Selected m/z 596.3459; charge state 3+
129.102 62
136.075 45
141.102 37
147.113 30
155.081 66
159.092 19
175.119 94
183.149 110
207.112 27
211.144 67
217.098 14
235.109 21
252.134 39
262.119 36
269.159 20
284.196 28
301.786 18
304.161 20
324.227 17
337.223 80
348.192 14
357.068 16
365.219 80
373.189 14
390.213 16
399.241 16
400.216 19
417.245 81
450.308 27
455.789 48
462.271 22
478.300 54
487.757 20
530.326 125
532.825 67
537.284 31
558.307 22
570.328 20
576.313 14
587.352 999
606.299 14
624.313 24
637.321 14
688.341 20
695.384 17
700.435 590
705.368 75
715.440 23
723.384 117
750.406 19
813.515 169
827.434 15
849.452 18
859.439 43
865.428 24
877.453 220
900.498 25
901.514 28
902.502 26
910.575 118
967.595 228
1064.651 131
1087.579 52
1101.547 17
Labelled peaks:
155.08 internal-PG
175.12 y1
183.15 internal-PL-CO
207.11 internal-FS-CO
211.14 internal-PL
217.10 internal-FS-H2O
235.11 internal-FS
252.13 internal-PGP
262.12 b2
284.20 internal-LLG
304.16 y2
324.23 internal-PLL
365.22 internal-PGPL
373.19 b3-NH3
390.21 b3
399.24 y3-H2O
400.22 y3-NH3
417.25 y3
455.79 y8++
462.27 internal-KFSV
478.30 internal-PGPLL
487.76 b9++
530.33 y4
532.83 y10++
537.28 b4
570.33 y5-NH3
587.35 y5
606.30 b5-H2O
624.31 b5
695.38 a6
700.44 y6
705.37 b6-H2O
723.38 b6
813.52 y7
859.44 b8-H2O
877.45 b8
910.58 y8
967.60 y9
1064.65 y10
1087.58 b10
Call: FNKFSVPGPLLGILER (0.99)
Molecular formula: C85H135N21O21
Calculated monoisotopic mass: 1786.0141 Da
Intensity explained: 86%
Precursor neutral mass: 1786.016 Da

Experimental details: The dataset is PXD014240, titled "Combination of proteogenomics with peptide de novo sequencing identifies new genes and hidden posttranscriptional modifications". The sample under study is from Sordaria macrospora. The sample: strain: R19027 (wild type); genotype: wild type; genome: PRJNA391581; material: mycelium; time: 7 days; medium: BMM liquid medium; method: trypsin digestion, pH 8. Protease: trypsin.